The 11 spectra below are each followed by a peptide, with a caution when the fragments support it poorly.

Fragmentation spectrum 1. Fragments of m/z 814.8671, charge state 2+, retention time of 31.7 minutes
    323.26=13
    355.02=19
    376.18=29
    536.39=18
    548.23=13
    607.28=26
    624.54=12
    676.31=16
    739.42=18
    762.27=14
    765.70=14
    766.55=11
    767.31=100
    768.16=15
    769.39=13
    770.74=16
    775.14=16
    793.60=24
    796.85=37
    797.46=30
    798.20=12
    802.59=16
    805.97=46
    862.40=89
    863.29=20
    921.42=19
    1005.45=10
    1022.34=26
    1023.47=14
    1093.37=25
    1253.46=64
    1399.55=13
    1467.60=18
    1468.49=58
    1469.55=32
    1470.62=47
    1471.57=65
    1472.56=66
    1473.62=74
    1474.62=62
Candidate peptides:
1. (+304.21)-AC(+57.02)AC(+57.02)PGC(+57.02)STGGAR: 0.99
Precursor mass error: +0.4 ppm
Intensity explained: 43%
Protein match: Programmed cell death protein 2-like (PDCD2L, Q9BRP1)
Protein positions: 79-91
Peptide ends: one end was not made by the enzyme
Stretches of unproven order: P5-G6, S8-R13
Marked peaks:
- y6, 548.23
- y9, 862.40
- y10, 1022.34
- y11, 1093.37
- y12, 1253.46
- b1, 376.18
- b2, 536.39
- b3, 607.28
- b4, 767.31
- b6, 921.42
- y10-NH3, 1005.45
- a4, 739.42
- parent-H2O++, 805.97
- b4 13C, 768.16
- y9 13C, 863.29
- y10 13C, 1023.47

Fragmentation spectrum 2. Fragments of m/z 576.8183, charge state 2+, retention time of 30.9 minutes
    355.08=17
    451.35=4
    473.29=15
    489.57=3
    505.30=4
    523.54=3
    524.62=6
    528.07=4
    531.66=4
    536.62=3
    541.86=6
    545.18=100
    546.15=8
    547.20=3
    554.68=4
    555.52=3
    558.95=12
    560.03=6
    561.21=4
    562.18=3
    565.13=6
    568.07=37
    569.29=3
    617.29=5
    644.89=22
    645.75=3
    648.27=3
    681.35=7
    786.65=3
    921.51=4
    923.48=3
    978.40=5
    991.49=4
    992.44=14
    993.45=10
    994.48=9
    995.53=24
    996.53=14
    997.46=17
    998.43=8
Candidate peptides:
1. (+304.21)-SLNGSSAGR: 0.50
Marked peaks:
- y7, 648.27
- b2, 505.30
- b7, 921.51
- b8, 978.40
- parent-H2O++, 568.07

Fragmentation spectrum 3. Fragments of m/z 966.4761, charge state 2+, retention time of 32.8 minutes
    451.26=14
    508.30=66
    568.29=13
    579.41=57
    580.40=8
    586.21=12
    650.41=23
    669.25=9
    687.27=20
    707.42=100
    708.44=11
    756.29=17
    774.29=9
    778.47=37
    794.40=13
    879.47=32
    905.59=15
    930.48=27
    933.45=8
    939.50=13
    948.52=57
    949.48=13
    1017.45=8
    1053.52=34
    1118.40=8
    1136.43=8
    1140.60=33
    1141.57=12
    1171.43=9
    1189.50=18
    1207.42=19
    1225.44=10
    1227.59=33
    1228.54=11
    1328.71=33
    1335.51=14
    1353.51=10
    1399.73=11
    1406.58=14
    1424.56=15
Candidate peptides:
1. EGTGSTATSSSSTAGAAGK(+304.21): 0.99
Precursor mass error: -1.4 ppm
Intensity explained: 82%
Protein match: Eukaryotic translation initiation factor 3 subunit H (EIF3H, O15372)
Protein positions: 6-24
Stretches of unproven order: E1-G4, S5-T6
Marked peaks:
- y1, 451.26
- y2, 508.30
- y3, 579.41
- y4, 650.41
- y5, 707.42
- y6, 778.47
- y7, 879.47
- y9, 1053.52
- y10, 1140.60
- y11, 1227.59
- y12, 1328.71
- y13, 1399.73
- y15++, 794.40
- b14, 1225.44
- b16, 1353.51
- b17, 1424.56
- b7-H2O, 586.21
- b8-H2O, 687.27
- b9-H2O, 774.29
- b13-H2O, 1136.43
- b14-H2O, 1207.42
- b16-H2O, 1335.51
- b17-H2O, 1406.58
- y8-H2O or b11-H2O, 948.52
- y3 13C, 580.40
- y5 13C, 708.44
- y10 13C, 1141.57
- y11 13C, 1228.54

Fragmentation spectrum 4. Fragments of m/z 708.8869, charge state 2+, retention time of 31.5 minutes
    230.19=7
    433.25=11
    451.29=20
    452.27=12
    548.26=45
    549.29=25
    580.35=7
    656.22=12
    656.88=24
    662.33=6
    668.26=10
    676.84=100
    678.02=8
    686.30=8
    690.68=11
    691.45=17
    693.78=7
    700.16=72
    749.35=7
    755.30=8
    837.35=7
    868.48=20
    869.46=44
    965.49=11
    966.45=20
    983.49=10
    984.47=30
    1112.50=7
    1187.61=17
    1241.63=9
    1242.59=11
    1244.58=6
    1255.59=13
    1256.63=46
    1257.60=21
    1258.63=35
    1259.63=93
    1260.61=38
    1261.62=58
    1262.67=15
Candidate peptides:
1. (+304.21)-QDNSSEK(+304.21) picked at isotope +1: 0.99
Intensity explained: 25%
Protein match: Kinesin-like protein KIF18A (KIF18A, Q8NI77)
Protein positions: 856-862
Stretches of unproven order: none
Marked peaks:
- y1, 451.29
- y2, 580.35
- y5, 868.48
- y6, 983.49
- b1, 433.25
- b2, 548.26
- b3, 662.33
- b4, 749.35
- y6-NH3, 966.45
- b6 or y6-H2O, 965.49
- parent-NH3++, 700.16

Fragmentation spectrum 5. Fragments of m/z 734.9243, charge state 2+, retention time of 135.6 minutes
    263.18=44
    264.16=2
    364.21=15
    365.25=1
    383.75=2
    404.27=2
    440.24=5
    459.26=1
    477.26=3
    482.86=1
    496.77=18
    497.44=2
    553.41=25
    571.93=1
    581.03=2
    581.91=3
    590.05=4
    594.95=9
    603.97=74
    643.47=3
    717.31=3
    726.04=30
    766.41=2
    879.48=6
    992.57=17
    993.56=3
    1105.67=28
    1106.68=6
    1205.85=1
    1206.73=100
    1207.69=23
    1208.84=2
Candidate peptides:
1. (+304.21)-VSQM(+15.99)LILTPF: 0.99
Precursor mass error: +0.6 ppm
Intensity explained: 64%
Protein match: Histone acetyltransferase type B catalytic subunit (HAT1, O14929)
Protein positions: 238-247
Peptide ends: one end was not made by the enzyme
Stretches of unproven order: S2-M4, P9-F10
Marked peaks:
- y2, 263.18
- y3, 364.21
- y4, 477.26
- b1, 404.27
- b4, 766.41
- b5, 879.48
- b6, 992.57
- b7, 1105.67
- b8, 1206.73
- y4-H2O, 459.26
- parent-H2O++, 726.04
- y3 13C, 365.25
- b6 13C, 993.56
- b7 13C, 1106.68
- b8 13C, 1207.69

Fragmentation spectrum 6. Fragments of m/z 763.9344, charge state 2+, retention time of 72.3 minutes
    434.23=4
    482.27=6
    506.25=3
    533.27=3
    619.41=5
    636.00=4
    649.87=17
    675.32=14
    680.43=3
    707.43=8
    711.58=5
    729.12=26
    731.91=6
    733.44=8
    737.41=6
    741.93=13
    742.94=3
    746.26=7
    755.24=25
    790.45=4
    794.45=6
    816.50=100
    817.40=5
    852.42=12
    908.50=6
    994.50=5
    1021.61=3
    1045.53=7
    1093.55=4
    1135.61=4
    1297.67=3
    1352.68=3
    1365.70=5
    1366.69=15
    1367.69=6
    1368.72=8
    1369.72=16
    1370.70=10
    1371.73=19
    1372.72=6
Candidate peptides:
1. (+304.21)-SNINGPGTPRPL: 0.99
Precursor mass error: +0.3 ppm
Intensity explained: 24%
Protein match: Serine/threonine-protein phosphatase 4 regulatory subunit 2 (PPP4R2, Q9NY27)
Protein positions: 166-177
Peptide ends: one end was not made by the enzyme
Stretches of unproven order: P6-T8, P9-R10, P11-L12
Marked peaks:
- y4, 482.27
- y7, 737.41
- y8, 794.45
- y9, 908.50
- y10, 1021.61
- y11, 1135.61
- b2, 506.25
- b3, 619.41
- b4, 733.44
- b5, 790.45
- b8, 1045.53
- b10++, 649.87
- parent-H2O++, 755.24

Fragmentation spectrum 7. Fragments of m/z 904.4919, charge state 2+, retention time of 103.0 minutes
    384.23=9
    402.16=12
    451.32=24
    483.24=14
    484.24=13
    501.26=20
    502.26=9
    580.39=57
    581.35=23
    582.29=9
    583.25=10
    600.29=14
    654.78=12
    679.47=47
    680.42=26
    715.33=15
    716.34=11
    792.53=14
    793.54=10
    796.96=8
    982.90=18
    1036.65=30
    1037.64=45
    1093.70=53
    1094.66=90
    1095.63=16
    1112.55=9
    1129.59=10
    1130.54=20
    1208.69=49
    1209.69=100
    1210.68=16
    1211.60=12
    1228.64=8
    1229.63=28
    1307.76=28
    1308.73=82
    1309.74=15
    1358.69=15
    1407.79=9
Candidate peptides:
1. SENAVVDGPFLVEK(+304.21): 0.99
Precursor mass error: +0.2 ppm
Intensity explained: 47%
Protein match: NHL repeat-containing protein 2 (NHLRC2, Q8NBF2)
Protein positions: 574-587
Stretches of unproven order: S1-A4, P9-F10
Marked peaks:
- y1, 451.32
- y2, 580.39
- y3, 679.47
- y4, 792.53
- y6, 1036.65
- y7, 1093.70
- y8, 1208.69
- y9, 1307.76
- b4, 402.16
- b5, 501.26
- b6, 600.29
- b7, 715.33
- b11, 1129.59
- b12, 1228.64
- b4-H2O, 384.23
- b5-H2O, 483.24
- b6-NH3, 583.25
- b11-NH3, 1112.55
- y2 13C, 581.35
- y3 13C, 680.42

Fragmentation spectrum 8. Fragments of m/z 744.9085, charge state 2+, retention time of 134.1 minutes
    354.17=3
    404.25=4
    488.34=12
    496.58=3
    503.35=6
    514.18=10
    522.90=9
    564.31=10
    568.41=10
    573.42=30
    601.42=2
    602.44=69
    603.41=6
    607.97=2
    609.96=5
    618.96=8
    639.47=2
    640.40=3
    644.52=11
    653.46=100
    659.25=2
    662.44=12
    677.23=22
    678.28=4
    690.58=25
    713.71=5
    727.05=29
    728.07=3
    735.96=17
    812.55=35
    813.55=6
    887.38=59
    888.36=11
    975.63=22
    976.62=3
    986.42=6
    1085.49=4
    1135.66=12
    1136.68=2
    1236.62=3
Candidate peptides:
1. (+304.21)-VVVPIYC(+57.02)TSF: 0.99
Precursor mass error: +0.4 ppm
Intensity explained: 52%
Protein match: Calcium homeostasis endoplasmic reticulum protein (CHERP, Q8IWX8)
Protein positions: 240-249
Peptide ends: one end was not made by the enzyme
Stretches of unproven order: P4-I5, S9-F10
Marked peaks:
- y3, 354.17
- y4, 514.18
- y5, 677.23
- y7, 887.38
- y8, 986.42
- y9, 1085.49
- b1, 404.25
- b2, 503.35
- b3, 602.44
- b5, 812.55
- b6, 975.63
- b7, 1135.66
- b8, 1236.62
- y5-H2O, 659.25
- parent-H2O++, 735.96
- b3 13C, 603.41
- y5 13C, 678.28
- b5 13C, 813.55
- y7 13C, 888.36
- b6 13C, 976.62
- b7 13C, 1136.68

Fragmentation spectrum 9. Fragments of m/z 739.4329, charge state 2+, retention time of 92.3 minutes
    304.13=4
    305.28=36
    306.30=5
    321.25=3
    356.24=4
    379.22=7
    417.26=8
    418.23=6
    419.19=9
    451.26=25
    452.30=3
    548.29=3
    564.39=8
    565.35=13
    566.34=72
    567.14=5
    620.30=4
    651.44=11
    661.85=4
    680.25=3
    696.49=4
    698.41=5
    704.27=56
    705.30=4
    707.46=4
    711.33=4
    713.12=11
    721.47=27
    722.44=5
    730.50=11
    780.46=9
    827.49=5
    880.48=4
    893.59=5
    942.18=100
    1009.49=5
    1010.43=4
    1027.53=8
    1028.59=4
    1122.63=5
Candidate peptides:
1. NQITQLESLK(+304.21): 0.99
Precursor mass error: +2.7 ppm
Intensity explained: 21%
Protein match: Centrosomal protein of 55 kDa (CEP55, Q53EZ4)
Protein positions: 389-398
Stretches of unproven order: N1-I3, T4-Q5
Marked peaks:
- y1, 451.26
- y2, 564.39
- y3, 651.44
- y4, 780.46
- y5, 893.59
- y7, 1122.63
- b3, 356.24
- b6, 698.41
- b7, 827.49
- b9, 1027.53
- b9-H2O, 1009.49
- parent-H2O++, 730.50
- y1 13C, 452.30
- b9 13C, 1028.59

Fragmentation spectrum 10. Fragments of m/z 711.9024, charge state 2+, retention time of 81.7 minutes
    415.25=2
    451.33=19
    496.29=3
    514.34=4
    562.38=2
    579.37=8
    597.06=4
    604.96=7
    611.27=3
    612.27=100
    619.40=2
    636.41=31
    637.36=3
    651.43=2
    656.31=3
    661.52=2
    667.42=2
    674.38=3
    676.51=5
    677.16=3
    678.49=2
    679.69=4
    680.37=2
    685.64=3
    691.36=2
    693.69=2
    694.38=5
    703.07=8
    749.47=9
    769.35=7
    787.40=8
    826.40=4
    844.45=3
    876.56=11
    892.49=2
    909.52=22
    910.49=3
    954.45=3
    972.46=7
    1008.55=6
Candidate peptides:
1. TLAEVC(+57.02)LGQK(+304.21): 0.99
Precursor mass error: +2.1 ppm
Intensity explained: 53%
Protein match: Desmoglein-2 (DSG2, Q14126)
Protein positions: 835-844
Stretches of unproven order: T1-L2, A3-E4
Marked peaks:
- y1, 451.33
- y2, 579.37
- y3, 636.41
- y4, 749.47
- y5, 909.52
- y6, 1008.55
- y8++, 604.96
- b4, 415.25
- b5, 514.34
- b6, 674.38
- b7, 787.40
- b8, 844.45
- b9, 972.46
- y2-NH3, 562.38
- y3-NH3, 619.40
- y5-NH3, 892.49
- b5-H2O, 496.29
- b6-H2O, 656.31
- b7-H2O, 769.35
- b8-H2O, 826.40
- b9-H2O, 954.45
- parent-H2O++, 703.07
- y3 13C, 637.36
- y5 13C, 910.49

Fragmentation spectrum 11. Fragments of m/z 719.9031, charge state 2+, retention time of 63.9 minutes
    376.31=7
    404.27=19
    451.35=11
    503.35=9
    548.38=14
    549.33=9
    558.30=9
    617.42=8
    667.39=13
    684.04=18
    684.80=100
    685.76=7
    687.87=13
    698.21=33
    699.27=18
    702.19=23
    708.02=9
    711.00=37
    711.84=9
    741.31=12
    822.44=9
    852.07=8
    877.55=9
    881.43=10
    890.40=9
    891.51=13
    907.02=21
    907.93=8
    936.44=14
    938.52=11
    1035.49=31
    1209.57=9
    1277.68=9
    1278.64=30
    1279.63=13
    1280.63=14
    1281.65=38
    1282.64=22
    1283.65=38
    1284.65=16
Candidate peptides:
1. (+304.21)-VVNTYGPQTR: 0.99
Precursor mass error: +1.1 ppm
Intensity explained: 23%
Protein match: MAP3K12-binding inhibitory protein 1 (MBIP, Q9NS73)
Protein positions: 216-225
Stretches of unproven order: T4-Y5, P7-R10
Marked peaks:
- y5, 558.30
- y7, 822.44
- y8, 936.44
- y9, 1035.49
- b2, 503.35
- b3, 617.42
- b5, 881.43
- b6, 938.52
- a1, 376.31
- b1 or y3, 404.27
- parent-H2O++, 711.00

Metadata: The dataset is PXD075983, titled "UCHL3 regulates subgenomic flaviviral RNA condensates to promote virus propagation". Biological source: Homo sapiens. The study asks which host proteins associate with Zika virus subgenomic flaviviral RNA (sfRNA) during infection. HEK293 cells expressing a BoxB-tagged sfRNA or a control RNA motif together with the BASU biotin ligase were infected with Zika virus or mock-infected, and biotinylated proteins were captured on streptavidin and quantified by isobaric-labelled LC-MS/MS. Conditions of this sample: strain: HEK293; material: streptavidin pulldown of cell lysate; extract: biotinylated proteins (BASU proximity labelling, streptavidin enrichment); mixed conditions: ZIKV sfRNA-BoxB or control RNA motif, Zika virus or mock infection. The sample was digested using trypsin. Which instrument and fragmentation? Q Exactive HF and CID. The fragment scans are low resolution (about ±0.5 m/z).